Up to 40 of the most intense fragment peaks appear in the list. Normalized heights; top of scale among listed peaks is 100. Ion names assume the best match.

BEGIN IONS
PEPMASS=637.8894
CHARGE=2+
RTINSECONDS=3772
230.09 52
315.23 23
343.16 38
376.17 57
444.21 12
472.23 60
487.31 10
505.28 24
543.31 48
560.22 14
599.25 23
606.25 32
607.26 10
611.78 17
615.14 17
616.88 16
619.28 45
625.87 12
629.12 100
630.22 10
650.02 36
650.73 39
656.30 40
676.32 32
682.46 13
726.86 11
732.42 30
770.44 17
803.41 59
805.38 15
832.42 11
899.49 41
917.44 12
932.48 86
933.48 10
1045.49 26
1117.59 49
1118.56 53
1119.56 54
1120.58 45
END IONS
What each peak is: y1 at 376.17, y2 at 505.28, y3 at 619.28, y4 at 732.42, y5 at 803.41, y6 at 932.48, b1 at 343.16, b2 at 472.23, b3 at 543.31, b4 at 656.30, b5 at 770.44, b6 at 899.49, y2-H2O at 487.31, a1 at 315.23, a2 at 444.21, precursor-H2O++ at 629.12, y6 iso1 at 933.48
Match: [TMT6plex]-IEALNEK[TMT6plex], probability 99%
Modifications: a TMT 6/10/11-plex tag on the N-terminus and a TMT 6/10/11-plex tag on K7 | Chemical formula: C51[13C]8H101N11[15N]2O17 | Calculated mass: 1273.7647 Da | Precursor error: -0.4 ppm | Intensity explained: 54% | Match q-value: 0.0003 | Source protein: Spectrin alpha chain, erythrocytic 1 (SPTA1, P02549) | Organism: Homo sapiens | Precursor neutral mass: 1273.764 Da

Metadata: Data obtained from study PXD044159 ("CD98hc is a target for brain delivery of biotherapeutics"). Sample origin: Homo sapiens. Digestion protease: trypsin. Precursors were fragmented using CID; instrument: Orbitrap Fusion. Fragment m/z values are accurate only to about 0.5.